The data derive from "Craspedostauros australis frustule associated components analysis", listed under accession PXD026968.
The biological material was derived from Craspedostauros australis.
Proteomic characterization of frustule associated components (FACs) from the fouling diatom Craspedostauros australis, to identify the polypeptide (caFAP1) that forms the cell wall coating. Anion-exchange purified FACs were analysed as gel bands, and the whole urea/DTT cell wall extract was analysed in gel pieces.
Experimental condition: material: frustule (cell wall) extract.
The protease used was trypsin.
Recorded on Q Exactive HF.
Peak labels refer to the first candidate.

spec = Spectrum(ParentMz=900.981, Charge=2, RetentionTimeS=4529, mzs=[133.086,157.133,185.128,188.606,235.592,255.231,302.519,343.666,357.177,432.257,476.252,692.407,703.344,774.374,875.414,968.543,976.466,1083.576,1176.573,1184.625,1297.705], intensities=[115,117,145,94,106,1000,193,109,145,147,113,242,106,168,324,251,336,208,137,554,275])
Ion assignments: 432.257 [y4]; 692.407 [y6]; 968.543 [y8]; 1083.576 [y9]; 1184.625 [y10]; 1297.705 [y11]; 185.128 [b2]; 357.177 [b4]; 157.133 [a2]
Peptide call: LAGDFLTDYIFLTVGR (99%)
PTMs: none
Chemical formula: C85H129N19O24
Calculated mass: 1799.9458 Da
Backbone bonds with an ion: 8 of 15
Protein: RNA helicase (CAUS1442_LOCUS13065, A0A7R9ZR02)
Location: 53-68
Protein's organism: Craspedostauros australis
Neutral mass: 1799.947 Da